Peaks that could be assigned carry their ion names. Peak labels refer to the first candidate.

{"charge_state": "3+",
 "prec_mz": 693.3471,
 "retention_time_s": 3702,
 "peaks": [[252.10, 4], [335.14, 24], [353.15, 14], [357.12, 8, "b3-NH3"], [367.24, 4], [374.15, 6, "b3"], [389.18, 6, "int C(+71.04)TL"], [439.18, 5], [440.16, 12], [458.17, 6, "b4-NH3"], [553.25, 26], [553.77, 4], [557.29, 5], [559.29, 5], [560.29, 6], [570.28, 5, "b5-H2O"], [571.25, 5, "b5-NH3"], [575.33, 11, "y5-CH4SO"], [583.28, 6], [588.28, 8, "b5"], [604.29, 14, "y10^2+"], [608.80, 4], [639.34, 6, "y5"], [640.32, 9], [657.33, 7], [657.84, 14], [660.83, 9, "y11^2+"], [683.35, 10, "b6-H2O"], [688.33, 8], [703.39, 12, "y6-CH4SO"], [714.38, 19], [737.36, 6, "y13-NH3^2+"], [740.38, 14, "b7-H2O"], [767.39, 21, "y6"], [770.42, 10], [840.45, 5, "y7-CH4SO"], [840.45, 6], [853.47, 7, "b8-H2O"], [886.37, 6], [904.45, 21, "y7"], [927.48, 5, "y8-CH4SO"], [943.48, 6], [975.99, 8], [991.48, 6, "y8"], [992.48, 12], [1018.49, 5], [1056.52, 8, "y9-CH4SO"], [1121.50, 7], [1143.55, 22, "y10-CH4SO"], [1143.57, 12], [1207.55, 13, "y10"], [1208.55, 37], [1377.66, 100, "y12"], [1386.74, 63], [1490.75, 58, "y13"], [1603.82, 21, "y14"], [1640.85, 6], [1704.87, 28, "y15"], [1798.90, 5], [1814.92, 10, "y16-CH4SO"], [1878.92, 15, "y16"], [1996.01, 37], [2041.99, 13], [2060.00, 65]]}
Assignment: QAC(+71.04)TLLGISESHQM(+15.99)GIFR
Confidence: 0.99
Could also be: -
PTMs: propionamide on C3 and oxidation on M14 | Monoisotopic mass: 2077.0085 Da | Backbone bonds with an ion: 11 of 17 | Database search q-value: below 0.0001 | Source protein: Unconventional myosin-Va (MYO5A, Q9Y4I1) | Location: 310-327 | Species: Homo sapiens | Observed mass: 2077.019 Da | Order not shown by the fragments: Q1-A2, S9-E10, M14-R18

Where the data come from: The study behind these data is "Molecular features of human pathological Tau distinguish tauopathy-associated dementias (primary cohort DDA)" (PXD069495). Sample organism: Homo sapiens. Recorded for this sample: material: cerebral cortex; clinical group: chronic traumatic encephalopathy; extract: sarkosyl-insoluble fraction. The peptides come from proteins digested with trypsin. These spectra were measured on timsTOF Pro.